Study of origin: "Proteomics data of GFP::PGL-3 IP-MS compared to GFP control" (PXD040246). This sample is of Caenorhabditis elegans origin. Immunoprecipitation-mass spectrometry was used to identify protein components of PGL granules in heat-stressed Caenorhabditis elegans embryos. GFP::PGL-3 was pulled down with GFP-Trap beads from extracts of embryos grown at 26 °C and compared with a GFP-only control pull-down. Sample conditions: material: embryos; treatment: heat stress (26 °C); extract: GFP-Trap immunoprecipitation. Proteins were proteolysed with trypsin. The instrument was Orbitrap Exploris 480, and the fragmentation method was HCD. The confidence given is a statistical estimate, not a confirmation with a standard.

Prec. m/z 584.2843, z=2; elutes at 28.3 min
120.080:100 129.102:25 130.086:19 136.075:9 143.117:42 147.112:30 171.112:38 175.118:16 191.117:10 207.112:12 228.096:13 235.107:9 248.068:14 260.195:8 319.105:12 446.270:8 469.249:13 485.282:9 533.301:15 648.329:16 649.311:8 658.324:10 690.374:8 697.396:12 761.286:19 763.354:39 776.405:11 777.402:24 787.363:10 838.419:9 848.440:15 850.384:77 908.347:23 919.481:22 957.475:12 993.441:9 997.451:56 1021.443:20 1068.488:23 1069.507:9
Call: VAFSDDSALSR
P(correct): 0.99
Competing matches: n/a
Modifications: none
Calculated monoisotopic mass: 1166.5568 Da
Matched intensity: 55%
Bond coverage: 8 of 10
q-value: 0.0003
From protein: Huntington interacting protein related 1 (hipr-1, Q02328)
Residues: 639-649
Neutral mass: 1166.554 Da
Annotation: imm F = 120.080 | a2 = 143.117 | b2 = 171.112 | y1 = 175.118 | FS-CO internal = 207.112 | FS internal = 235.107 | y4 = 446.270 | y5 = 533.301 | y6 = 648.329 | y7 = 763.354 | y8 = 850.384 | b10 = 993.441 | y9 = 997.451 | y10 = 1068.488